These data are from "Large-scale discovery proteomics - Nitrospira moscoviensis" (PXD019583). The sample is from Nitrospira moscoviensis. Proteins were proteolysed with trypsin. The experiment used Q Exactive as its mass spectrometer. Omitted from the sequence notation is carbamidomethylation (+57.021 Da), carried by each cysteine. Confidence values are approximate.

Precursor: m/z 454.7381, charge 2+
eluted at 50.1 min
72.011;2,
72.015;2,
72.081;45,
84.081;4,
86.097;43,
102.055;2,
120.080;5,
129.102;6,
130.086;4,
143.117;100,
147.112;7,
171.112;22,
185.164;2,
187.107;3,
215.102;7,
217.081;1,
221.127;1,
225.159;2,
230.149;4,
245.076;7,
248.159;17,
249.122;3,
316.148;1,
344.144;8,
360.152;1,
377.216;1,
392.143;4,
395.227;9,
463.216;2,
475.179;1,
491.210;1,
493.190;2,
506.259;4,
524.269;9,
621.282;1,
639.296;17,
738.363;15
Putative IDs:
- GLVDEFTK [0.99]
PTMs: none
Elemental formula: C41H65N9O14
Monoisotopic mass: 907.4651 Da
Precursor error: -3.8 ppm
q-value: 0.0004
Neutral mass: 907.462 Da
Order not shown by the fragments: G1-L2
Assigned peaks: {"147.112": "y1 +K", "248.159": "y2 +T", "395.227": "y3 +F", "524.269": "y4 +E", "639.296": "y5 +D", "738.363": "y6 +V", "171.112": "b2 +GL", "129.102": "y1-H2O", "130.086": "y1-NH3", "230.149": "y2-H2O", "377.216": "y3-H2O", "506.259": "y4-H2O", "621.282": "y5-H2O", "143.117": "a2", "187.107": "internal VD-CO", "215.102": "internal VD", "217.081": "internal DE-CO", "221.127": "internal FT-CO", "245.076": "internal DE", "249.122": "internal FT", "344.144": "internal VDE", "392.143": "internal DEF", "491.210": "internal VDEF", "493.190": "internal DEFT", "72.081": "imm V", "84.081": "imm K-NH3", "86.097": "imm L/I", "102.055": "imm E", "120.080": "imm F"}